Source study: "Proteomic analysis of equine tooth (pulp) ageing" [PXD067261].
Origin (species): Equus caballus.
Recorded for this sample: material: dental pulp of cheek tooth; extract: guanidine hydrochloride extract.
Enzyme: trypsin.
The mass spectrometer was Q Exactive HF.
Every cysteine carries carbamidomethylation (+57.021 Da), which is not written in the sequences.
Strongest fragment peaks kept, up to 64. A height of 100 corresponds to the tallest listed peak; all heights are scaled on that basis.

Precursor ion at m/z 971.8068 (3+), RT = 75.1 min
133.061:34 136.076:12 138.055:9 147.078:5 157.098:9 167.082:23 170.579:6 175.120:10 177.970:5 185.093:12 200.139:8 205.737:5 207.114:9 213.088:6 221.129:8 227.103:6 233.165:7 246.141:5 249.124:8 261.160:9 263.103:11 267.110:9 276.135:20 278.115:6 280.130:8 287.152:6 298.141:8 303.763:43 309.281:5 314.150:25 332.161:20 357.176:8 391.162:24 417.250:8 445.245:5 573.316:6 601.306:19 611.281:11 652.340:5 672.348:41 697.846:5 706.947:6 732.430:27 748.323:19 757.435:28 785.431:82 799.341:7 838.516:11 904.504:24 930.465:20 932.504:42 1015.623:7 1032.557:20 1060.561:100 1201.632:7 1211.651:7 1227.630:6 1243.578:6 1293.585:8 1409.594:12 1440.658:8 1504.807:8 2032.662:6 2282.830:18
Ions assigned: 133.06 (y1+ +N), 280.13 (y2+ +F), 748.32 (y6+), 611.28 (y11++), 1409.59 (y13+ +GM), 601.31 (b5+), 672.35 (b6+ +A), 785.43 (b7+ +L), 932.50 (b8+ +F), 1060.56 (b9+ +Q), 1504.81 (b13+), 263.10 (y2-NH3+), 287.15 (b2-NH3+), 1227.63 (b11-NH3+), 573.32 (a5+), 757.44 (a7+), 904.50 (a8+), 157.10 (int. PS-CO), 167.08 (int. PS-H2O), 185.09 (int. PS), 221.13 (int. TF-CO), 227.10 (int. PE), 233.17 (int. LF-CO), 249.12 (int. TF), 261.16 (int. LF), 267.11 (int. HE), 276.14 (int. FQ), 298.14 (int. APE), 314.15 (int. PSF-H2O), 332.16 (int. PSF), 445.25 (int. PSFL)
Candidate: FRAPEALFQPSFLGMESSGIHETTFN 0.90
Modified residues: none | Chemical formula: C132H193N33O40S | Calculated mass: 2912.3803 Da | Bond coverage: 10 of 25 | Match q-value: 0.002 | Measured neutral mass: 2912.399 Da | Specificity: one end was not made by the enzyme